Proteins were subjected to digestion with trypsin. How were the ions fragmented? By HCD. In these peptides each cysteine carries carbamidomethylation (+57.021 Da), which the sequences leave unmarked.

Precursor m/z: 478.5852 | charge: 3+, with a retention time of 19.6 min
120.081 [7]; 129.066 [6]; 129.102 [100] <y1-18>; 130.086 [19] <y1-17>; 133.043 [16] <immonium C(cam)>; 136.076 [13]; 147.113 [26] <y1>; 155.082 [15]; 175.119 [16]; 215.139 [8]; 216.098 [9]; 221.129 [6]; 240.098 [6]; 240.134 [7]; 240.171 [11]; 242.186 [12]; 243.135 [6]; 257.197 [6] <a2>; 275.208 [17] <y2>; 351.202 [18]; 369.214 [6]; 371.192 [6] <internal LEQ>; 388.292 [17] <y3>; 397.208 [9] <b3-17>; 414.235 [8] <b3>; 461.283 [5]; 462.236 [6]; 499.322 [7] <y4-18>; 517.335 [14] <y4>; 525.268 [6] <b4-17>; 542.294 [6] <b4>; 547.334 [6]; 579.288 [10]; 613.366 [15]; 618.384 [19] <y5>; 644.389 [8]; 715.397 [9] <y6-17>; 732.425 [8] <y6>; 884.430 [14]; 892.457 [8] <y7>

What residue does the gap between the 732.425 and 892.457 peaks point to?
They sit 160.032 apart, and that matches cysteine (C) with carbamidomethylation (residue mass 160.031).

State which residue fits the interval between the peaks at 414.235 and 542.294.
The interval measures 128.059 and matches glutamine (Q), residue mass 128.059.

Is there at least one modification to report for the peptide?
Yes. Modification entry: carbamylation on the N-terminus.

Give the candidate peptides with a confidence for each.
[Carbamyl]-KLEQCNTELKK (99%)

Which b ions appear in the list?
b3 and b4.

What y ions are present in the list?
y1, y2, y3, y4, y5, y6 and y7.

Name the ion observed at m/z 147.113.
The signal at m/z 147.113 is annotated y1: the last residue (K), charge 1+.